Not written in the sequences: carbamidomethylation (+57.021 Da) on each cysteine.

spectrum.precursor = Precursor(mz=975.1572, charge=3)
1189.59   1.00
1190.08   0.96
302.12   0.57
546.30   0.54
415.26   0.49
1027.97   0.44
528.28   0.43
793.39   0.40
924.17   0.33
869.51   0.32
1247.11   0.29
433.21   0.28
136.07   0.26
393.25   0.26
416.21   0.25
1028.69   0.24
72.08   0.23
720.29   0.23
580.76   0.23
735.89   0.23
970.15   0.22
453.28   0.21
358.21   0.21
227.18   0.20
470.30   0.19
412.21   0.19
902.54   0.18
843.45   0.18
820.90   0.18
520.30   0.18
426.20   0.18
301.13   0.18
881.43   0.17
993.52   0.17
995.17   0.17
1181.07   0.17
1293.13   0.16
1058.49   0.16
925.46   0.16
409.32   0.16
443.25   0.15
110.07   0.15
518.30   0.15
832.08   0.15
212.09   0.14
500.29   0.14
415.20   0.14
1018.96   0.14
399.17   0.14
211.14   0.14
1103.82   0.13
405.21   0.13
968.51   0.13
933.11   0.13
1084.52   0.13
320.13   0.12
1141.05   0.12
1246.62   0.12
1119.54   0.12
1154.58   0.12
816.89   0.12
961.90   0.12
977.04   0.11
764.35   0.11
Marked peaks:
| m/z | ion |
|---|---|
| 72.08 | imm V |
| 110.07 | imm H |
| 302.12 | b3-H2O |
| 320.13 | b3 |
| 415.20 | b4-H2O |
| 415.26 | int(STLL) |
| 433.21 | b4 |
| 518.30 | a5 |
| 528.28 | b5-H2O |
| 546.30 | b5 |
| 764.35 | y7 |
| 869.51 | b8 |
| 1018.96 | y19-H2O 2+ |
| 1027.97 | y19 2+ |
| 1084.52 | y20 2+ |
| 1141.05 | y21 2+ |
| 1181.07 | y22-NH3 2+ |
| 1189.59 | y22 2+ |
Match: MSTLLPLLPNSCPLDVSHAICSIGDGR (confidence 90%)
PTMs: only the fixed ones; Chemical formula: C124H207N35O40S3; Explained intensity: 38%; Cleavages seen: 7 of 26; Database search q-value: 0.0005; Protein: BTB domain-containing protein (LOC100066986, F7A6Z7); Protein's organism: Equus caballus

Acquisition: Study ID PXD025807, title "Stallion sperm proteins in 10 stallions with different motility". In terms of species, the sample is from Equus caballus. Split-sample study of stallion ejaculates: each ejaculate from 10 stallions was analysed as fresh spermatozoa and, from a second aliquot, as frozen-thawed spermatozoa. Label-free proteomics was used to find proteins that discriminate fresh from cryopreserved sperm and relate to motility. Digested with trypsin. The experiment used CID for fragmentation.